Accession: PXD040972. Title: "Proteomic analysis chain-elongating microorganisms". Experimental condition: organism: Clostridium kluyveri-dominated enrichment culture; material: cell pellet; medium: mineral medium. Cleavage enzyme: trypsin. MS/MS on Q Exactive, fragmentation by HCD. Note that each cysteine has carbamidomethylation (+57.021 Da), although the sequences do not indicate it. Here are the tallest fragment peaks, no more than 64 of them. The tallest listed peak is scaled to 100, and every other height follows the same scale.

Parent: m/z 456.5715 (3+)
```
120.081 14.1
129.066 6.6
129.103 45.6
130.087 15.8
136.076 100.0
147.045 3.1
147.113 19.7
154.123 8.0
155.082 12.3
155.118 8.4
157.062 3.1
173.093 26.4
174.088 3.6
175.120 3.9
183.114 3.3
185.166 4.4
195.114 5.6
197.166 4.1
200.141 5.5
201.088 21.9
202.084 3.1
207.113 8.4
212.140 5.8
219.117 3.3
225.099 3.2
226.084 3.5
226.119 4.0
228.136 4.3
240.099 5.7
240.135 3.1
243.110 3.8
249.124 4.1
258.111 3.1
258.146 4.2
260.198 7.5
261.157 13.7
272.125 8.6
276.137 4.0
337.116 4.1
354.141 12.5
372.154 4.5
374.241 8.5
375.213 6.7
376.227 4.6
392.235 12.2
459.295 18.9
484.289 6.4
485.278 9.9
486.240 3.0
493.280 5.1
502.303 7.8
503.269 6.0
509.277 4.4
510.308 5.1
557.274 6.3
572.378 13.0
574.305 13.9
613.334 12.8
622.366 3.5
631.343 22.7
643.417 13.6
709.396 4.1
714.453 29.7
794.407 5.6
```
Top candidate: KM[+15.9949]VQAYEQNLK
Confidence: almost certain
Not ruled out: none close
Mods: oxidation on M2; Elemental formula: C59H98N16O19S; Calculated mass: 1366.6915 Da; Error: +0.9 ppm; Share of listed intensity explained: 49%; Bonds covered: 8 of 10; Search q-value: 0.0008; Observed mass: 1366.693 Da
Peak identities: 147.113 = y1, 260.198 = y2, 374.241 = y3, 502.303 = y4, 631.343 = y5, 794.407 = y6, 276.137 = b2, 503.269 = b4, 574.305 = b5, 129.103 = y1-18, 130.087 = y1-17, 484.289 = y4-18, 485.278 = y4-17, 613.334 = y5-18, 212.140 = b2-64, 486.240 = b4-17, 510.308 = b5-64, 557.274 = b5-17, 354.141 = EQN-18 internal, 372.154 = EQN internal, 136.076 = imm(Y)